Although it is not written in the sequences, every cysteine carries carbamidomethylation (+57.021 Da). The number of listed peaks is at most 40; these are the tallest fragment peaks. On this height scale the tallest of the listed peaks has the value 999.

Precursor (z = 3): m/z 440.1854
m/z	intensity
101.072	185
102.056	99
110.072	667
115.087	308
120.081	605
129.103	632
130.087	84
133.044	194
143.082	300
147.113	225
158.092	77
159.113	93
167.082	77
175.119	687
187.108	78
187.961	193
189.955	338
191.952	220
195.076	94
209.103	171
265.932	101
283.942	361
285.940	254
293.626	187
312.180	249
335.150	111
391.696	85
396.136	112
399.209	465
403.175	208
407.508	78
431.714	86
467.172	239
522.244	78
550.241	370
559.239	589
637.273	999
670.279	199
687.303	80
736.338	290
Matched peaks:
m/z 175.119: y1 +R
m/z 312.180: y2 +H
m/z 399.209: y3 +S
m/z 559.239: y4 +C
m/z 687.303: y5 +Q
m/z 158.092: y1-NH3
m/z 670.279: y5-NH3
m/z 335.150: y5-H2O^2
m/z 396.136: b3-H2O
m/z 467.172: b4-H2O
m/z 102.056: a1
m/z 101.072: imm Q
m/z 110.072: imm H
m/z 120.081: imm F
m/z 133.044: imm C(cam)
Putative peptide: EM[+15.9949]HAFQCSHR
P(correct): 99%
Calculated monoisotopic mass: 1317.5343 Da; Explained intensity: 44%; Cleavages seen: 5 of 9; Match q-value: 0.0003; Protein: Phenazine biosynthesis-like domain-containing protein (PBLD, P30039); Position in protein: 249-258; Observed mass: 1317.534 Da

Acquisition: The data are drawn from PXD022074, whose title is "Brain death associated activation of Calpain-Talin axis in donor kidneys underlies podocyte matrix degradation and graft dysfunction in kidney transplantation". The sample was obtained from Homo sapiens. Sample details: run type: fraction series; material: kidney cortex biopsy, pooled; fraction: gel slice 18. Digestion of the proteins employed trypsin. Spectrometer: Q Exactive HF.